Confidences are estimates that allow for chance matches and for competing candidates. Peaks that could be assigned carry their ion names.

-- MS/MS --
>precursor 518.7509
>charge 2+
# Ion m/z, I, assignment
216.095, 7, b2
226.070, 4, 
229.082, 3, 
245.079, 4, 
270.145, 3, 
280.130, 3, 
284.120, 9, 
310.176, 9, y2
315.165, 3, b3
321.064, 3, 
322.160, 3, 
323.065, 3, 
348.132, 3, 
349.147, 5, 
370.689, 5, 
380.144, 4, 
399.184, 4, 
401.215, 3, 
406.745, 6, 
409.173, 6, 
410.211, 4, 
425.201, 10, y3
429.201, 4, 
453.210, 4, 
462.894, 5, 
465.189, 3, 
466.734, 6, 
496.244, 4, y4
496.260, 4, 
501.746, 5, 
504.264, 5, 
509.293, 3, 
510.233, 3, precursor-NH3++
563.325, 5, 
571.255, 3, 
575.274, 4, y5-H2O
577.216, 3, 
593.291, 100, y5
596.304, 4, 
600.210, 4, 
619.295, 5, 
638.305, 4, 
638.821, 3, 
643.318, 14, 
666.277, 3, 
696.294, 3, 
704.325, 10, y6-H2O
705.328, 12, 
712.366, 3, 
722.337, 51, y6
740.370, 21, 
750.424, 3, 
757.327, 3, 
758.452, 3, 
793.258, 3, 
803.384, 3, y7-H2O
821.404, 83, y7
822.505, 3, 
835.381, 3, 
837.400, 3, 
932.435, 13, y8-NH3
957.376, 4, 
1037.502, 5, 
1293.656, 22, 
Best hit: SQVEPADYK
Probability correct: 0.99
Elemental formula: C45H69N11O17; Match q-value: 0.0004; From protein: Phosphatidylinositol transfer protein beta isoform (PITPNB, P48739); Location: 147-155; Precursor neutral mass: 1035.487 Da; Order not shown by the fragments: S1-Q2, Y8-K9

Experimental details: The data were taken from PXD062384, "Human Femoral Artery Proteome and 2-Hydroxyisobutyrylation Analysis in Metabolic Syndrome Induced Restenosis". Sample source (organism): Homo sapiens. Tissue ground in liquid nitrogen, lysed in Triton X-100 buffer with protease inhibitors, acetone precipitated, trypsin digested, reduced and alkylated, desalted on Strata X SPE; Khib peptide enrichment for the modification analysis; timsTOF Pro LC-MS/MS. Digest: trypsin. Instrument | timsTOF Pro. Charge deconvolution was applied to those fragments whose charge was readable.